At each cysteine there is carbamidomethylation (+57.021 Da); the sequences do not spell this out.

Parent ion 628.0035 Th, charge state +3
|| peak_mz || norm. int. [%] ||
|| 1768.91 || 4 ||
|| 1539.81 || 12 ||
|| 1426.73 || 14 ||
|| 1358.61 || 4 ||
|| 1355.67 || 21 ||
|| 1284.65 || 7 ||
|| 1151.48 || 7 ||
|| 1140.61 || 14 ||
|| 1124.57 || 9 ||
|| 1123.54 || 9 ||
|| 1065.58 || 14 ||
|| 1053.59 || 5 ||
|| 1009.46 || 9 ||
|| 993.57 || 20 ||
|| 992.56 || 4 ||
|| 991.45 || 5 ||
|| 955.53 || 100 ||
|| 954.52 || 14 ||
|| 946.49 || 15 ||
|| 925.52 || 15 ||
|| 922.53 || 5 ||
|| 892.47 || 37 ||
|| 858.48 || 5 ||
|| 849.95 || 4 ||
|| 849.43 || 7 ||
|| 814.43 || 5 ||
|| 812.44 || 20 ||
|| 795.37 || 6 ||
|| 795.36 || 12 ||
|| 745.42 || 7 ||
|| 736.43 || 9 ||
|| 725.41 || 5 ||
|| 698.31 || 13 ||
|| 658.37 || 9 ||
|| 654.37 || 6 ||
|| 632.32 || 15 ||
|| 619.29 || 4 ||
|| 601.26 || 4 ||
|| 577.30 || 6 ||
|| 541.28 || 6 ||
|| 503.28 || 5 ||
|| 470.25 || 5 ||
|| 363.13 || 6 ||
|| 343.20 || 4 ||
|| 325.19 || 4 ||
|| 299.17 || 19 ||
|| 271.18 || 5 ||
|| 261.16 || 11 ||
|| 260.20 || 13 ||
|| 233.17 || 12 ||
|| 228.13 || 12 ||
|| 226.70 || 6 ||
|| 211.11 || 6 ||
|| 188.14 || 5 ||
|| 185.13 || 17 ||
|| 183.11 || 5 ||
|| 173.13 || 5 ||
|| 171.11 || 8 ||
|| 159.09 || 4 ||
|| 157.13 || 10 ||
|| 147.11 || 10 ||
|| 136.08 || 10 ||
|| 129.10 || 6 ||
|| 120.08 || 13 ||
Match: LAASLAACAQLSALAASHR (prob. 0.99)
PTMs: only the fixed ones
Formula: C79H136N26O25S
Monoisotopic mass: 1880.9891 Da
Mass error: -0.2 ppm
Explained intensity: 23%
Bond coverage: 13 of 18
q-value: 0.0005
Source protein: E3 ubiquitin-protein ligase HERC2 (HERC2, O95714)
Location: 3753-3771
Taxon: Homo sapiens
Neutral mass: 1880.989 Da
Order taken from the database: A3-S4, C8-A9, A16-R19
Ions assigned: 1355.67 (y13); 812.44 (y8); 185.13 (b2); 925.52 (y9); 1426.73 (y14); 1539.81 (y15); 157.13 (a2); 1284.65 (y12); 849.43 (y17^2); 654.37 (y6); 541.28 (y5); 725.41 (y7); 1053.59 (y10); 470.25 (y4); 1768.91 (y18); 343.20 (b4); 325.19 (b4-H2O)

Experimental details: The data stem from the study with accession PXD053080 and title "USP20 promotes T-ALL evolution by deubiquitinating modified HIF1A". Derived from Homo sapiens. Conditions of this sample: material: cell lysate immunoprecipitate; genotype: USP20-Flag overexpression; treatment: anti-Flag (USP20-Flag) pull-down. Peptides were generated by digestion with trypsin. MS/MS acquired on Orbitrap Exploris 480. Where isotope peaks gave a fragment's charge, it was converted to its singly charged m/z.